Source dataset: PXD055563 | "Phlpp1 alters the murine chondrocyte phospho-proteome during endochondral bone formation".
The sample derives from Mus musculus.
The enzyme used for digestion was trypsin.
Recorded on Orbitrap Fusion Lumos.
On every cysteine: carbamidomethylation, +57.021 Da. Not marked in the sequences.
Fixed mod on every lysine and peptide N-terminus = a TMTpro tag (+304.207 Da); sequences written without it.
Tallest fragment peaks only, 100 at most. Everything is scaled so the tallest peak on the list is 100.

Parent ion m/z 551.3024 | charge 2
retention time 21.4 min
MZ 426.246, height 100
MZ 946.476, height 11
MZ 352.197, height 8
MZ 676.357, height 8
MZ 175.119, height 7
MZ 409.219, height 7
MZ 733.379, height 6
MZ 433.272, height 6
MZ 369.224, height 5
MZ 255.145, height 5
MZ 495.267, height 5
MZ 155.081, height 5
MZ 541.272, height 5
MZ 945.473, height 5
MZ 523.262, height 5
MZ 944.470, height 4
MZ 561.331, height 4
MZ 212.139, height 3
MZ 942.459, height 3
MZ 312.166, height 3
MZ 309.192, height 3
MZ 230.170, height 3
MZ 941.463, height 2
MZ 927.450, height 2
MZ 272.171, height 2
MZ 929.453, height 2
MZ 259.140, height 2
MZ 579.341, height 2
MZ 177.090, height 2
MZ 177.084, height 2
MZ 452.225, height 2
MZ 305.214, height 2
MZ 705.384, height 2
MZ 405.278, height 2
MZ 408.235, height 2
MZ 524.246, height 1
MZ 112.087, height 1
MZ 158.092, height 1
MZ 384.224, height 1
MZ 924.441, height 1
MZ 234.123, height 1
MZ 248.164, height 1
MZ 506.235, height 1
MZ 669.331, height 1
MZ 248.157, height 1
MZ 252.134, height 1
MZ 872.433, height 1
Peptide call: QQN(deam)GPPR
Estimated confidence: 99%
Modifications: deamidation on N3; Monoisotopic mass: 1100.5899 Da; Error: +0.3 ppm; Explained intensity: 73%; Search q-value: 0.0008; From protein: PDZ and LIM domain protein 5 (Pdlim5, Q8CI51); Neutral mass: 1100.590 Da
Fragment ions:
- y4, 426.246
- y3-NH3, 352.197
- b3, 676.357
- y1, 175.119
- y4-NH3, 409.219
- b4, 733.379
- b1, 433.272
- y3, 369.224
- y2-NH3, 255.145
- int(GP), 155.081
- y5, 541.272
- b2, 561.331
- y2, 272.171
- intact tag, 305.214
- a4, 705.384
- a1, 405.278
- y4-H2O, 408.235
- y5-NH3, 524.246
- immonium R-NH3, 112.087
- y1-NH3, 158.092
- y6, 669.331
- int(GPP), 252.134